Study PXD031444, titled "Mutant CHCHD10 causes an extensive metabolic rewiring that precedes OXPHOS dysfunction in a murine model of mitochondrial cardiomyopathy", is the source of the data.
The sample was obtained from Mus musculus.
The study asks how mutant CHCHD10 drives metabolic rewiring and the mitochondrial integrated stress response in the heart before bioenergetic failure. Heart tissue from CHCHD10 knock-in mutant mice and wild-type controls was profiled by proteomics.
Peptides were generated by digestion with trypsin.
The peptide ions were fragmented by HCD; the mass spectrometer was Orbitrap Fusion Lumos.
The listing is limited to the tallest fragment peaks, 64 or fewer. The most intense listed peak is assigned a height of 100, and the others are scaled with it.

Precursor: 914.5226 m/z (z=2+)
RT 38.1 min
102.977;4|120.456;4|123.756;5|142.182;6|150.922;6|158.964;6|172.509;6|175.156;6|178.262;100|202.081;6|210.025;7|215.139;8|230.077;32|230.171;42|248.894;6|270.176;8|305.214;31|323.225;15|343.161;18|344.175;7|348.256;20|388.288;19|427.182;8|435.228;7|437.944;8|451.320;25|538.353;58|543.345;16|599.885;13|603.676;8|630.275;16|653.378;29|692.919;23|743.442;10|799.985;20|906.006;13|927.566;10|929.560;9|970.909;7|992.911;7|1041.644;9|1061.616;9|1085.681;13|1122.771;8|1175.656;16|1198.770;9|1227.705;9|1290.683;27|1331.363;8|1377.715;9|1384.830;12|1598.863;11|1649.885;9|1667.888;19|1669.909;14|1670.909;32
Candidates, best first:
- NDITGELK[+304.2071]DSK[+304.2071] (prob. 99%)
PTMs: a TMTpro tag on K8 and a TMTpro tag on K11
Formula: C66[13C]14H136N16[15N]4O27
Precursor mass error: +3.9 ppm
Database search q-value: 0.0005
Precursor neutral mass: 1827.031 Da
Residues the ladder does not order: N1-D2, G5-E6
Ions assigned: y2 at 538.353, b2 at 230.077, whole tag at 305.214, y3 at 653.378, b9 at 1290.683, y1 at 451.320, y7^2 at 692.919, y9^2 at 799.985, b3 at 343.161, b8 at 1175.656, b6 at 630.275, precursor-NH3^2 at 906.006, y5^2 at 599.885, y4 at 1085.681, y7 at 1384.830, y8^2 at 743.442, b10 at 1377.715, y5 at 1198.770, b4-NH3 at 427.182, int. IT at 215.139, a2 at 202.081